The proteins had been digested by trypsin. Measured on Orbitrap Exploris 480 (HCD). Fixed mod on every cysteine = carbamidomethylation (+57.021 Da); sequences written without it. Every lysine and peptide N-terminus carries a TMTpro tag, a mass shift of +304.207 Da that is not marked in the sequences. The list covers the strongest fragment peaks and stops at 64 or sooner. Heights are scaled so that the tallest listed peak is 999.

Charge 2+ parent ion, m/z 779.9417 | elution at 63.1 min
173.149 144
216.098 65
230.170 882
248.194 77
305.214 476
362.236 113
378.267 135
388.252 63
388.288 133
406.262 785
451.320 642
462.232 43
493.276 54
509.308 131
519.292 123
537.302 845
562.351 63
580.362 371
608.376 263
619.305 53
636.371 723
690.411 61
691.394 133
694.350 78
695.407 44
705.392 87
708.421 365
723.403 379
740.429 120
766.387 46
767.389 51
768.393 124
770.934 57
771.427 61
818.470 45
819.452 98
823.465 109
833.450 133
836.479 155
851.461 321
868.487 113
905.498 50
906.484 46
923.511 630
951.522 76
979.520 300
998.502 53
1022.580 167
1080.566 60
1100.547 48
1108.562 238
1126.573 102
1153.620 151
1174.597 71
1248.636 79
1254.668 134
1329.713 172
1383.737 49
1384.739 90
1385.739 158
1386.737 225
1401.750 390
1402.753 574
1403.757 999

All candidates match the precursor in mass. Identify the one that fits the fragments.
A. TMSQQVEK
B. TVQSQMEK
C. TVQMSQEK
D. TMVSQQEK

D, sequence TMVSQQEK.

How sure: 0.99
Ions assigned:
537.30,b2
406.26,b1
636.37,b3
451.32,y1
923.51,y5
305.21,intact tag
723.40,b4
580.36,y2
708.42,y3
851.46,b5
979.52,b6
608.38,a3
1108.56,b7
1022.58,y6
836.48,y4
1153.62,y7
378.27,a1
691.39,y3-NH3
833.45,b5-H2O
509.31,a2
519.29,b2-H2O
823.47,a5
819.45,y4-NH3
705.39,b4-H2O
951.52,a6
216.10,internal-SQ
562.35,y2-H2O
771.43,prec-NH3²⁺
690.41,y3-H2O
1080.57,a7
770.93,prec-H2O²⁺
905.50,y5-H2O
906.48,y5-NH3
818.47,y4-H2O
695.41,a4